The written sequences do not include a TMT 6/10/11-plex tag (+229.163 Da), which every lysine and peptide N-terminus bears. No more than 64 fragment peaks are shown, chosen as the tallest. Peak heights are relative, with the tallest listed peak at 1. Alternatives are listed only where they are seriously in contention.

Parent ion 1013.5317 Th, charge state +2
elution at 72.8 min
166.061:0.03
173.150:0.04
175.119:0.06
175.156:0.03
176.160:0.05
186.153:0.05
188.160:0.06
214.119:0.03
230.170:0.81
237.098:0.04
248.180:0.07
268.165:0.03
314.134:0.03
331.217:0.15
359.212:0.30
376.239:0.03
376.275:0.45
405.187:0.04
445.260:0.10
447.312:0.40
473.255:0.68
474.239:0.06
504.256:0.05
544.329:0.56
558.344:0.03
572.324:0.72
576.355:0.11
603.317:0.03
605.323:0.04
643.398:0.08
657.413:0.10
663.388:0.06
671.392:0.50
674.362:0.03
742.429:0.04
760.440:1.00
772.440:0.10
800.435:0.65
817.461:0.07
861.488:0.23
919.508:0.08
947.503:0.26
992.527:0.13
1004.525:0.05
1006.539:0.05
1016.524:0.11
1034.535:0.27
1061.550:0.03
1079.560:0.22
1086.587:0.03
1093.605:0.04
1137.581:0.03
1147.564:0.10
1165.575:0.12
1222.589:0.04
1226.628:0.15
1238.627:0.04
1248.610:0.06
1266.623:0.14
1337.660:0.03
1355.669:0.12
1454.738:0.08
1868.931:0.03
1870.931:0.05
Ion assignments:
  376.275 y1+ +K
  447.312 y2+ +A
  576.355 y3+ +E
  663.388 y4+ +S
  760.440 y5+ +P
  861.488 y6+ +T
  992.527 y7+ +M
  1079.560 y8+ +S
  1226.628 y9+ +F
  1355.669 y10+ +E
  1454.738 y11+ +V
  359.212 b1+ +E
  473.255 b2+ +N
  572.324 b3+ +V
  671.392 b4+ +V
  800.435 b5+ +E
  947.503 b6+ +F
  1034.535 b7+ +S
  1165.575 b8+ +M
  1266.623 b9+ +T
  558.344 y3-H2O+
  742.429 y5-H2O+
  1061.550 y8-H2O+
  1337.660 y10-H2O+
  1016.524 b7-H2O+
  1147.564 b8-H2O+
  1248.610 b9-H2O+
  331.217 a1+
  445.260 a2+
  544.329 a3+
  643.398 a4+
  772.440 a5+
  919.508 a6+
  1006.539 a7+
  1137.581 a8+
  1238.627 a9+
  1004.525 p-H2O++
  214.119 internal NV
  314.134 internal PSE
  230.170 cleaved tag
Possible peptides:
- ENVVEFSMTPSEAK (0.99)
Mods: only the fixed ones | Molecular formula: C83[13C]8H146N18[15N]2O29S | Monoisotopic mass: 2025.0494 Da | Precursor mass error: -0.3 ppm | Matched intensity: 89% | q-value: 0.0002 | From protein: Armadillo repeat-containing protein 6 homolog (CG5721, Q7K486) | Taxon: Drosophila melanogaster

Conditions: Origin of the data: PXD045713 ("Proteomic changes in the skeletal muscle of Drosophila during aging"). The sample derives from Drosophila melanogaster. Recorded for this sample: run type: fraction series; strain: w1118; material: thorax (skeletal muscle), male; mixed conditions: age 1 week and 8 weeks; fraction: 11. Proteolysis: trypsin. These are HCD spectra acquired on Orbitrap Fusion.